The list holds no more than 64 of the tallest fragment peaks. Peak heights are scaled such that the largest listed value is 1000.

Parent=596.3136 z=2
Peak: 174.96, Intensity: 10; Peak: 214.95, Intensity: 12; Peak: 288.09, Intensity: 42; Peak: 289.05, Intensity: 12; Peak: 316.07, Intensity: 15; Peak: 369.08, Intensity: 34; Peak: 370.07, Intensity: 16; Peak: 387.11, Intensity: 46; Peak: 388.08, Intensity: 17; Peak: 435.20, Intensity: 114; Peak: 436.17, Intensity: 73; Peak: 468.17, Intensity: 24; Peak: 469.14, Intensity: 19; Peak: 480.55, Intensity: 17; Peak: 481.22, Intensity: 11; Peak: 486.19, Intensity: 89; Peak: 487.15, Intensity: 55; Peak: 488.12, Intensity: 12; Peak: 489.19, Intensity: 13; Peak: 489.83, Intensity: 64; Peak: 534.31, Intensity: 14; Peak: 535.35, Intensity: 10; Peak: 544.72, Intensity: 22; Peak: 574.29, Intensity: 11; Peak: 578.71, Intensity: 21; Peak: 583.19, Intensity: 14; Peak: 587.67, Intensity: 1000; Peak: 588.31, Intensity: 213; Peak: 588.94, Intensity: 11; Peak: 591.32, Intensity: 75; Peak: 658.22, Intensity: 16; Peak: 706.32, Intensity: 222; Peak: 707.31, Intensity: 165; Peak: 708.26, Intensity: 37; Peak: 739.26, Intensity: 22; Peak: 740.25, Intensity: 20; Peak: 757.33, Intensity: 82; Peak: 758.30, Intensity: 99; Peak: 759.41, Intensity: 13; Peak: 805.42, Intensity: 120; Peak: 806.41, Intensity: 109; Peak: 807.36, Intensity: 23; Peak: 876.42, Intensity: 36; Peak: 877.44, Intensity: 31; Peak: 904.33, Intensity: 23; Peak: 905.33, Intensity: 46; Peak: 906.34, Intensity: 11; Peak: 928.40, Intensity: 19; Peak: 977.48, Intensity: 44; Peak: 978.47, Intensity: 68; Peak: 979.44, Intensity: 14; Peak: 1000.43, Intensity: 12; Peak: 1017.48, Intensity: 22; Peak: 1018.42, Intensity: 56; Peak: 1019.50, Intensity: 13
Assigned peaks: 288.09 (a3+), 369.08 (b4-H2O+), 387.11 (b4+), 435.20 (y4+), 587.67 (p-H2O++), 591.32 (y5+), 739.26 (b7-H2O+), 757.33 (b7+), 805.42 (y7+), 876.42 (y8+), 977.48 (y9+)
Top hit: VDTATLRSELS, probability 0.99
Mods: none
Calculated monoisotopic mass: 1190.6143 Da
Matched intensity: 47%
Cleavages seen: 5 of 10
Protein: Nesprin-1 (SYNE1, Q8NF91)
Position in protein: 6872-6882
Organism: Homo sapiens

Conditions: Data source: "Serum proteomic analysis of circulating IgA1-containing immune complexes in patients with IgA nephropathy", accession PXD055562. Biological source: Homo sapiens. Digestion enzyme: trypsin. The mass spectrometer used for acquisition was LTQ Orbitrap Velos. Fragments were measured at unit resolution, so match them within 0.5 m/z.